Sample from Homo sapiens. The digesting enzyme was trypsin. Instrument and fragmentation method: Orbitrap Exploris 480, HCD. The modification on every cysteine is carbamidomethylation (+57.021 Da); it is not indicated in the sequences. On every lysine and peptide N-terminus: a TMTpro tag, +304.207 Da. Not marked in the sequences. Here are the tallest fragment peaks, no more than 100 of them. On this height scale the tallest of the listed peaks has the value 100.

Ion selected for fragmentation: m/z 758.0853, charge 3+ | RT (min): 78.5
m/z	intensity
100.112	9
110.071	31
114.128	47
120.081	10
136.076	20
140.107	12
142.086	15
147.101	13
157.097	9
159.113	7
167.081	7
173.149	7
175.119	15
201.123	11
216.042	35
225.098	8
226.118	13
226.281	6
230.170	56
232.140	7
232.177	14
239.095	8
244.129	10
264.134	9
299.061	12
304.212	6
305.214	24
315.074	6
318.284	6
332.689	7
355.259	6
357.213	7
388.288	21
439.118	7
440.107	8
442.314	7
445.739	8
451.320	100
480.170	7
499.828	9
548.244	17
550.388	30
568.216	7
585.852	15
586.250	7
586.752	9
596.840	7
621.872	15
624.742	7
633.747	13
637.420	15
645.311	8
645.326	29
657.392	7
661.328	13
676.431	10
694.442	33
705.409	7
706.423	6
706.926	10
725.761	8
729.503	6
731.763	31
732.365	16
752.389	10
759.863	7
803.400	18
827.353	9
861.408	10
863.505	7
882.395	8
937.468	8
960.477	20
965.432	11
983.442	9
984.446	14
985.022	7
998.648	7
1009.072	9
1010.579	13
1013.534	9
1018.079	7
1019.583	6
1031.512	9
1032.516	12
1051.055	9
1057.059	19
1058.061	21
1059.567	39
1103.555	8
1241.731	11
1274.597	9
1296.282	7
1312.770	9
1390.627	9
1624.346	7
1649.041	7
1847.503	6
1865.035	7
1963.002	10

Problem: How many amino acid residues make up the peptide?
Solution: Peptide length = 12 residues.

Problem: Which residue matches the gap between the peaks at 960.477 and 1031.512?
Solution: The residue matching the gap of 71.035 is alanine (A), residue mass 71.037.

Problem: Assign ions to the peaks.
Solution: {"y1": 451.32, "immonium Y(ph)": 216.04, "tag ion": 305.21, "b5": 960.48, "immonium Y": 136.08, "b1": 548.24, "b3": 732.37, "y5++": 585.85, "b2": 661.33, "y6": 1241.73, "b4": 861.41, "y8++ 13C": 706.93, "y3++": 499.83, "b9": 1274.60, "y7": 1312.77, "b6": 1031.51, "y3": 998.65, "y2++": 442.31, "y8++": 706.42}

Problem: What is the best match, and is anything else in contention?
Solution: Y[Phospho]LAEVAAGDDKK
Match probability: 99%